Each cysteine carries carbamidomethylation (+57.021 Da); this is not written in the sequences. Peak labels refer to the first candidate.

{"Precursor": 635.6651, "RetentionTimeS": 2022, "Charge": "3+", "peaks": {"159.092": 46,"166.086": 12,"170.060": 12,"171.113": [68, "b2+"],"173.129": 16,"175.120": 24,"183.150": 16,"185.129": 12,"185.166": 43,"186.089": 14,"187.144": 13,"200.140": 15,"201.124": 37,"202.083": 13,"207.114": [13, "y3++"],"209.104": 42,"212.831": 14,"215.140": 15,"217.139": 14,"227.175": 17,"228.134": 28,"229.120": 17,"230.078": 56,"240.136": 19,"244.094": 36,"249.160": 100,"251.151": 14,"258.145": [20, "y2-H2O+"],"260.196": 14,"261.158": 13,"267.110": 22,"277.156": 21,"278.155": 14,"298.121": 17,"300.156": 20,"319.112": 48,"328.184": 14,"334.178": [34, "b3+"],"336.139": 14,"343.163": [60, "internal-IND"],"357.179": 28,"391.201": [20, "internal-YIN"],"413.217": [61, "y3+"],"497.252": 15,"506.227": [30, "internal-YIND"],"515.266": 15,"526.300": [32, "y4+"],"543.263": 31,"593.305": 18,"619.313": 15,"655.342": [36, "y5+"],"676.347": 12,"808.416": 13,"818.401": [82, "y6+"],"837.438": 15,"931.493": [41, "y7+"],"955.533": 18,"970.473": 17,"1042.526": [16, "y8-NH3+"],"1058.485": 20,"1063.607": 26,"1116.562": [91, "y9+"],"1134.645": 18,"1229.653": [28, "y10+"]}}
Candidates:
1. GLYINDIGQIYEIHEK (prob. 99%)
Backbone bonds with an ion: 9 of 15; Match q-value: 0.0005; Measured neutral mass: 1903.973 Da

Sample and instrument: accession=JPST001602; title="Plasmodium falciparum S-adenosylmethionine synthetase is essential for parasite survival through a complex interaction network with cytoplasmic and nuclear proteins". The digestion used trypsin. Frag. method: HCD.